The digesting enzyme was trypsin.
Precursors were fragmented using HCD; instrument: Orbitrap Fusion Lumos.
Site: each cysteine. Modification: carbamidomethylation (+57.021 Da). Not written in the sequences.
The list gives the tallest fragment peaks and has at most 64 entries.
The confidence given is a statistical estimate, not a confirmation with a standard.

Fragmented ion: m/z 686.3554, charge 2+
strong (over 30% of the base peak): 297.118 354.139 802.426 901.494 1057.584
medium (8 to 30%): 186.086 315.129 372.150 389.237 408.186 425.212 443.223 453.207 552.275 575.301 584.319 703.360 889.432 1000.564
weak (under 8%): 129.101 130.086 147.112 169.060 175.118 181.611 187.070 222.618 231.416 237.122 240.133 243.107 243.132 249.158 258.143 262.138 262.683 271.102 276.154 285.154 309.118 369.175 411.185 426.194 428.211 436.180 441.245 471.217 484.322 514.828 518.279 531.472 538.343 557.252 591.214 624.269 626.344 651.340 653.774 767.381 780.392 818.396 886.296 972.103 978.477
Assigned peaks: y1-H2O at 129.101; y1-NH3 at 130.086; y1 at 147.112; b2-H2O at 169.060; internal-GQ at 186.086; b2 at 187.070; internal-GQG at 243.107; internal-EL at 243.132; y2-H2O at 258.143; y2 at 276.154; internal-QGV at 285.154; b3-H2O at 297.118; b3 at 315.129; b4-H2O at 354.139; b4 at 372.150; y3 at 389.237; internal-QGEL at 428.211; a5 at 443.223; b5-H2O at 453.207; b5 at 471.217; y4 at 518.279; b6-H2O at 552.275; y5 at 575.301; y11-H2O++ at 584.319; b7-H2O at 651.340; y6 at 703.360; b8-NH3 at 780.392; y7 at 802.426; y8 at 901.494; y9 at 1000.564; y10 at 1057.584
Peptide call: EGQGVVVQGELEK (confidence 99%)
Modified residues: none; Molecular formula: C58H98N16O22; Theoretical neutral mass: 1370.7042 Da; Precursor mass error: -5.8 ppm; Share of listed intensity explained: 77%; Bonds covered: 11 of 12; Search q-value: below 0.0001; Order taken from the database: E1-G2